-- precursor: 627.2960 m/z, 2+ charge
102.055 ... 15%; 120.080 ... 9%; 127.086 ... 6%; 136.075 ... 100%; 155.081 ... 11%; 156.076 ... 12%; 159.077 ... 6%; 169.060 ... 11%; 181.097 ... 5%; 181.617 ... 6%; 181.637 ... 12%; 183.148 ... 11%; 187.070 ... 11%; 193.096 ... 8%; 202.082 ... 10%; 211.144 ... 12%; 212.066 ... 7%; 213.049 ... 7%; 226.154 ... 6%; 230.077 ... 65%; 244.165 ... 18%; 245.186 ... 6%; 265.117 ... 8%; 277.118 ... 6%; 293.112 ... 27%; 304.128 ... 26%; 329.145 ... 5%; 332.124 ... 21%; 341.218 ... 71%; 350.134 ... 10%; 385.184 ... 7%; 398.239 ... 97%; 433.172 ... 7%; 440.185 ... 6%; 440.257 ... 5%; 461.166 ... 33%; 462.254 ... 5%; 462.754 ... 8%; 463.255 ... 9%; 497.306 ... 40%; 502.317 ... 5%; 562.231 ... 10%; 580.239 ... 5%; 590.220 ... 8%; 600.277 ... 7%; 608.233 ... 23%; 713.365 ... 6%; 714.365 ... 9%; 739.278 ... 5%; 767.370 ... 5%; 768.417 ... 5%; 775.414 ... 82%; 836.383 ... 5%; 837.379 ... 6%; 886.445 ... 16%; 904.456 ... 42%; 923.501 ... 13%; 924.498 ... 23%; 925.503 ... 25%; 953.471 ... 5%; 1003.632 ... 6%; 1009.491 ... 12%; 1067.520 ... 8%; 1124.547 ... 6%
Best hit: EGYEFMVGPPK
Probability correct: 0.99
Close rivals: none in contention
Chemical formula: C58H84N12O17S
Calculated monoisotopic mass: 1252.5798 Da
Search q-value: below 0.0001
Precursor neutral mass: 1252.577 Da
Peaks accounted for: a1 (102.055) | imm F (120.080) | internal-GP-CO (127.086) | imm Y (136.075) | internal-GP (155.081) | a2 (159.077) | b2-H2O (169.060) | b2 (187.070) | y2-H2O (226.154) | y2 (244.165) | internal-YE-CO (265.117) | internal-EF (277.118) | internal-YE (293.112) | b3-H2O (332.124) | y3 (341.218) | b3 (350.134) | y4 (398.239) | b4-H2O (461.166) | y5 (497.306) | b5-H2O (608.233) | b6-H2O (739.278) | y7 (775.414) | y8-H2O (886.445) | y8 (904.456) | y9 (1067.520) | y10 (1124.547)

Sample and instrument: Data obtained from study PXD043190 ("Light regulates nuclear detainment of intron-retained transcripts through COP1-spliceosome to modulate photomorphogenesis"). In terms of species, the sample is from Arabidopsis thaliana. The sample: genotype: DCS1 overexpression (YFP tag); treatment: immunoprecipitation bait DCS1 (YFP tag). Enzyme used for proteolysis: trypsin. The fragmentation method was HCD, and the measurements were made on Orbitrap Fusion.